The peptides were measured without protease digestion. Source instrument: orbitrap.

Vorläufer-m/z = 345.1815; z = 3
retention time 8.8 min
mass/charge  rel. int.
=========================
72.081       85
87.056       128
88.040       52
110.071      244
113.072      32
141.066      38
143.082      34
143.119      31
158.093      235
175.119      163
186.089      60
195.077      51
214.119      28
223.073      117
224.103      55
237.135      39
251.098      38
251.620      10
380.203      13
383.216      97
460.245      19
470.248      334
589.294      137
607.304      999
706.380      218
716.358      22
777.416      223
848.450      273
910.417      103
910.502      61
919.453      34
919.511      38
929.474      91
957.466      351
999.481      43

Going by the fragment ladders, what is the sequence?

At charge 3+, a precursor m/z of 345.1815 gives a neutral mass of 1032.523 Da.

y ions: C-terminus first, starting mass water plus a proton (19.018):
y1 175.119: +156.101 = R
y3 383.216: +208.097 = possibly A + H (order not shown)
y4 470.248: +87.032 = S
y5 607.304: +137.056 = H
y6 706.380: +99.076 = V
y7 777.416: +71.036 = A
y8 848.450: +71.034 = A
Mass difference, last y ion to MH+: 185.08 = possibly A + N, or G + Q (order not shown)

The steps fix [gap 185.08]AAVHS[gap 208.097]R, where a mass stands for residues that they leave open.

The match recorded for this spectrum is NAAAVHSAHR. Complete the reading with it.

Gap 185.08 -> NA (185.080)
Gap 208.097 -> AH (208.096)
Peptide mass: 1032.521 Da (calculated).

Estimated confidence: 99%
Peak annotations:
175.119,y1 +R
383.216,y3 +AH
470.248,y4 +S
607.304,y5 +H
706.380,y6 +V
777.416,y7 +A
848.450,y8 +A
460.245,y9(2+) +A
186.089,b2 +NA
589.294,y5-H2O
380.203,y7-H2O(2+)
87.056,a1
158.093,a2
143.082,AA internal
214.119,AAA internal
237.135,VH internal
72.081,V immonium
110.071,H immonium